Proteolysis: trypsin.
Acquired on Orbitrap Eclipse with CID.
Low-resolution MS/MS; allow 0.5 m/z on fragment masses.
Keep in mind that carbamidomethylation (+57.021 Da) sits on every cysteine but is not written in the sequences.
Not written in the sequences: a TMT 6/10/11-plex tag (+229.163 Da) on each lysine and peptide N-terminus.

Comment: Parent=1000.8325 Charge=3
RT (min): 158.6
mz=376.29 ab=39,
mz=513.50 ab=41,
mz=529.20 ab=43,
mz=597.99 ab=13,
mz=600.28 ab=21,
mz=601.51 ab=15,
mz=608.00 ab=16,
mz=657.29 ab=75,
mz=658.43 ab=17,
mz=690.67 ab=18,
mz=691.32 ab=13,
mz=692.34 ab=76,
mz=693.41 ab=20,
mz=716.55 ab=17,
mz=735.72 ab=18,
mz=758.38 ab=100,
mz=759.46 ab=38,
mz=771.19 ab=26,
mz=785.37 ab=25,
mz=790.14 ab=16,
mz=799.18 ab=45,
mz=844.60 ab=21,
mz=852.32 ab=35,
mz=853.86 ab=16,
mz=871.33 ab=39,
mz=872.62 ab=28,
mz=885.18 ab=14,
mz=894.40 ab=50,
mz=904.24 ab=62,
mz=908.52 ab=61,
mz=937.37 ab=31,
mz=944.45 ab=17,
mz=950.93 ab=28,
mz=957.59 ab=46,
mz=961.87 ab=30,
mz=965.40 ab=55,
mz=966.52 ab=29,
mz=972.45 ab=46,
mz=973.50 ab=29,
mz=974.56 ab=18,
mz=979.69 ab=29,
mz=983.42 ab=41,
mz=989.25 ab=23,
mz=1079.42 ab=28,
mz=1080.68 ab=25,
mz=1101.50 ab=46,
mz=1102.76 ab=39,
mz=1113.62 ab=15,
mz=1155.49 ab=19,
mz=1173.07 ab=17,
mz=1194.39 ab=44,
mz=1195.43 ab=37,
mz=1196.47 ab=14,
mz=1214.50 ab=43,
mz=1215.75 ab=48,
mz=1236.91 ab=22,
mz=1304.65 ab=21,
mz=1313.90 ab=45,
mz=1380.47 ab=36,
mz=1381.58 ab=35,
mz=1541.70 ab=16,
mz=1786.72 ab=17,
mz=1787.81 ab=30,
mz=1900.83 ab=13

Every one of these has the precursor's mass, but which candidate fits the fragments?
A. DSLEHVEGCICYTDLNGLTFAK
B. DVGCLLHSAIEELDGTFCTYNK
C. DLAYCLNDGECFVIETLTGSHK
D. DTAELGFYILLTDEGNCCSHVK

The answer is DLAYCLNDGECFVIETLTGSHK, option C. Matched b and y fragment ions: 3 for A, 4 for B, 23 for C and 2 for D.

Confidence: firm, 99%
Labelled peaks: {"y5+": 758.38, "b4+": 692.34, "y4+": 657.29, "y14++": 904.24, "b6+": 965.40, "b13++": 894.40, "y7+": 972.45, "y8+": 1101.50, "y10+": 1313.90, "b8+": 1194.39, "b3+": 529.20, "y9+": 1214.50, "y2+": 513.50, "y6+": 871.33, "y1+": 376.29, "y5+ 13C": 759.46, "b8+ 13C": 1195.43, "b10+": 1380.47, "b5+": 852.32, "b10+ 13C": 1381.58, "y15++": 961.87, "y7+ 13C": 973.50, "b6+ 13C": 966.52, "b14++": 950.93, "b7+": 1079.42, "b11++": 771.19, "y19++": 1236.91, "b12++": 844.60, "y3+": 600.28, "b4+ 13C": 693.41, "y18++": 1155.49, "b13+": 1786.72, "y4+ 13C": 658.43, "y9++": 608.00}